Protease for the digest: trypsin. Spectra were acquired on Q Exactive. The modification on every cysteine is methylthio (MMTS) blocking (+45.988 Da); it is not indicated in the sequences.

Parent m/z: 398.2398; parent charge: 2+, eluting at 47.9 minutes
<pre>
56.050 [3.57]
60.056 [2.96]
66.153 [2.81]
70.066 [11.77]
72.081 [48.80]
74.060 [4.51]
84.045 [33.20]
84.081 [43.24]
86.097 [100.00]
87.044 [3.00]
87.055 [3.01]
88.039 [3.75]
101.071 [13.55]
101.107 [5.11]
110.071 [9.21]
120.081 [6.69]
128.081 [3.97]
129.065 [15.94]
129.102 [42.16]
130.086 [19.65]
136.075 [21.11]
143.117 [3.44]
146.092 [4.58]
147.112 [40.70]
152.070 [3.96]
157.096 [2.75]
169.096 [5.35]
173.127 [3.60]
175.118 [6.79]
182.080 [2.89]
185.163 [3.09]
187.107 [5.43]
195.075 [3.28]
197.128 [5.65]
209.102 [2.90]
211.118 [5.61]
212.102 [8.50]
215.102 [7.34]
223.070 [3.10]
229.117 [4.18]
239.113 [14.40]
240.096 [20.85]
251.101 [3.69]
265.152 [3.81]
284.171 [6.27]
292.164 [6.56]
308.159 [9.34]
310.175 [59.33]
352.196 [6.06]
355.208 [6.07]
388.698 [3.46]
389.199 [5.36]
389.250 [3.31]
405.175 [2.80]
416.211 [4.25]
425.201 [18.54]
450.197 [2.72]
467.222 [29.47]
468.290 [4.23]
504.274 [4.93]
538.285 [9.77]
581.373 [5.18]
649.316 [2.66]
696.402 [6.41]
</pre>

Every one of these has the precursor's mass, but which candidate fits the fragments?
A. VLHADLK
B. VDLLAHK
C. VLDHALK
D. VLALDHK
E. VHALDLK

The answer is B, VDLLAHK.

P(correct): 0.99
Assignments: imm V = 72.081, imm K-NH3 = 84.081, imm L/I = 86.097, imm D = 88.039, imm K = 101.107, imm H = 110.071, y(1)-H2O = 129.102, y(1)-NH3 = 130.086, y(1) = 147.112, a(2) = 187.107, internal-AH = 209.102, b(2) = 215.102, internal-DL = 229.117, y(2) = 284.171, b(3)-H2O = 310.175, y(3) = 355.208, y(4) = 468.290, y(5) = 581.373, y(6) = 696.402